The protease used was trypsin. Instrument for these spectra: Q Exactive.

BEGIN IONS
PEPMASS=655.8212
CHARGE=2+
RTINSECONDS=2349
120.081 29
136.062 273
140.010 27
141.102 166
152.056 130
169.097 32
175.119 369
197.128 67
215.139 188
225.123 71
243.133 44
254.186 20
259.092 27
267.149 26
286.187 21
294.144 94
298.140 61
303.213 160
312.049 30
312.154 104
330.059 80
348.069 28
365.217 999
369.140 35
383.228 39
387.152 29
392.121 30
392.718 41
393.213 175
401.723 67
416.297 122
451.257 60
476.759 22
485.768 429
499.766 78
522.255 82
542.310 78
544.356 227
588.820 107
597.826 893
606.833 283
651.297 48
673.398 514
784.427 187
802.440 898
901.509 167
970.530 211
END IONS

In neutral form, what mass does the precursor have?
That works out to 1309.628 Da: (m/z − 1.00728) × 2.

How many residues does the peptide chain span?
It contains 10 residues.

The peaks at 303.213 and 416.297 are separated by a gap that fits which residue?
Here the gap is 113.084, a match for leucine or isoleucine (L/I) with its residue mass of 113.084.

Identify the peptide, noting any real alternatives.
1. ELS(+79.97)VEEQIKR (99%)

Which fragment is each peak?
y(1) at 175.119, y(2) at 303.213, y(3) at 416.297, y(4) at 544.356, y(5) at 673.398, y(6) at 802.440, y(6)^2 at 401.723, y(7) at 901.509, y(7)^2 at 451.257, b(2) at 243.133, y(2)-NH3 at 286.187, y(6)-H2O at 784.427, y(6)-H2O^2 at 392.718, y(6)-NH3^2 at 393.213, y(8)-H3PO4 at 970.530, y(8)-H3PO4^2 at 485.768, y(9)-H3PO4^2 at 542.310, b(2)-H2O at 225.123, b(3)-H3PO4 at 312.154, b(3)-H2O at 392.121, a(2) at 215.139, precursor-H3PO4^2 at 606.833, internal EE at 259.092, internal EEQ-H2O at 369.140, internal EEQ at 387.152